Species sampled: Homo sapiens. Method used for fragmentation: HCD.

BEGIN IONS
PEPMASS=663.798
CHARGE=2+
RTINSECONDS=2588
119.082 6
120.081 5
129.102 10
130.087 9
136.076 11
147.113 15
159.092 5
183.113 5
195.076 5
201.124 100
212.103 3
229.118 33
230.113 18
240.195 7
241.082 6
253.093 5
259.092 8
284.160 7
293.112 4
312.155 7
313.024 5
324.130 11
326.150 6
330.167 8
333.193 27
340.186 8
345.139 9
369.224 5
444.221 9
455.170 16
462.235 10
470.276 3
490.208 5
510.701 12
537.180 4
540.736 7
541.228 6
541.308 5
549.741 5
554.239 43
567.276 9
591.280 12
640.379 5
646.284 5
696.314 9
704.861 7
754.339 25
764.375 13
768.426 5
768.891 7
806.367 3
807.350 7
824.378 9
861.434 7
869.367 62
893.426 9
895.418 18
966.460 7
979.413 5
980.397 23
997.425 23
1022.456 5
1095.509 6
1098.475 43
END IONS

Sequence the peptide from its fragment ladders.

The neutral mass is 1325.581 Da for the 2+ precursor at m/z 663.798.

The y series goes from the C-terminus, and its starting value is water plus a proton (19.018):
y1 147.113: +128.095 = K
y2 333.193: +186.080 = W
y3 462.235: +129.042 = E
y4 591.280: +129.045 = E
y5 754.339: +163.059 = Y
y6 869.367: +115.028 = D
y7 997.425: +128.058 = Q
y8 1098.475: +101.050 = T
Taking the last y ion from MH+ leaves 228.11 = perhaps D + L/I, or E + V (order unknown)

b series, reading in from the N-terminus, initial value a proton (1.007):
b2 229.118: +228.111 = perhaps D + L/I, or E + V, or M + P (order unknown)
b3 330.167: +101.049 = T

Combined: {228.111}TQDYEEWK. These steps give only the mass of each gap.

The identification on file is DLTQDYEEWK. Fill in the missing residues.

228.111 = DL (calculated 228.111)
Total: 1325.578 Da calculated, 1325.581 Da from the precursor.

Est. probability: 0.99
Fragment annotation:
129.10	y1-H2O
130.09	y1-NH3
136.08	immonium Y
147.11	y1
159.09	immonium W
201.12	a2
212.10	TQ-H2O internal
229.12	b2
230.11	TQ internal
241.08	EE-H2O internal
259.09	EE internal
293.11	YE internal
312.16	b3-H2O
330.17	b3
333.19	y2
345.14	TQD internal
444.22	y3-H2O
462.24	y3
490.21	y7-H2O++
537.18	DYEE internal
540.74	y8-H2O++
541.23	y8-NH3++
549.74	y8++
591.28	y4
754.34	y5
869.37	y6
979.41	y7-H2O
980.40	y7-NH3
997.43	y7
1098.48	y8